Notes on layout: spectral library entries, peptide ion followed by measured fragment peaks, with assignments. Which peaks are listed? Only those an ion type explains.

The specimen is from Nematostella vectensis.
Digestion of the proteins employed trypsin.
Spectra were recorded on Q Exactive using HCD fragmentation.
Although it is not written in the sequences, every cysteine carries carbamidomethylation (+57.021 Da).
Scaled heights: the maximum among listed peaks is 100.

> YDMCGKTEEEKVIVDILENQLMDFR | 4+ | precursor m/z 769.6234
213.160 = 6.54 int(VI),
215.139 = 6.53 int(LE-CO),
226.083 = 20.67 int(EN-H2O),
227.175 = 3.20 int(IL),
229.119 = 4.21 int(DI),
243.110 = 11.60 int(NQ),
243.134 = 12.52 int(LE),
244.093 = 6.62 int(EN),
279.099 = 14.58 b2,
322.188 = 100.00 y2,
328.188 = 8.69 int(IVD),
410.141 = 3.23 b3,
437.217 = 28.15 y3,
568.258 = 57.62 y4,
570.173 = 3.49 b4,
681.340 = 54.44 y5,
686.284 = 3.01 b11^2,
735.816 = 4.07 b12^2,
792.370 = 14.60 b13^2,
809.398 = 14.60 y6,
841.897 = 9.69 b14^2,
890.402 = 3.99 b15-H2O^2,
899.410 = 34.86 b15^2,
906.415 = 16.66 y7-NH3,
923.442 = 27.88 y7,
955.944 = 19.74 b16^2,
1012.495 = 7.90 b17^2,
1035.467 = 13.72 y8-NH3,
1052.488 = 15.76 y8,
1243.456 = 3.72 b10
Reliability: 99%

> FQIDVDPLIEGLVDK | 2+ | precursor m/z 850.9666
120.081 = 100.00 imm F,
129.103 = 13.56 y1-H2O,
130.087 = 4.27 y1-NH3,
147.113 = 7.60 y1,
201.124 = 4.85 int(ID-CO),
211.145 = 3.44 int(PL),
213.087 = 4.86 int(DP),
229.119 = 8.06 int(ID),
242.150 = 2.26 int(QI),
248.140 = 3.82 a2,
259.110 = 17.96 b2-NH3,
262.141 = 5.33 y2,
276.135 = 88.57 b2,
300.155 = 1.75 int(IEG),
326.172 = 4.05 int(DPL),
328.188 = 1.95 int(IDV),
357.176 = 3.66 int(QID),
361.210 = 5.58 y3,
389.219 = 8.87 b3,
443.215 = 4.68 int(IDVD),
487.221 = 2.15 b4-NH3,
504.252 = 7.14 b4,
531.317 = 10.76 y5,
603.315 = 2.02 b5,
623.376 = 1.96 int(PLIEGL),
660.362 = 11.02 y6,
773.441 = 5.80 y7,
983.580 = 37.18 y9,
1098.608 = 23.17 y10,
1197.684 = 10.35 y11,
1312.703 = 21.12 y12,
1425.792 = 27.10 y13
Reliability: 99%

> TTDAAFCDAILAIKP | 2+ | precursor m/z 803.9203
120.081 = 100.00 imm F,
175.108 = 17.90 a2,
185.093 = 27.37 b2-H2O,
203.103 = 19.26 b2,
226.156 = 14.84 y2-H2O,
244.166 = 59.49 y2,
300.121 = 23.87 b3-H2O,
318.132 = 27.99 b3,
389.167 = 16.68 b4,
428.288 = 12.79 y4,
1000.545 = 14.05 y9,
1147.621 = 25.77 y10,
1404.725 = 13.26 y13
Reliability: 99%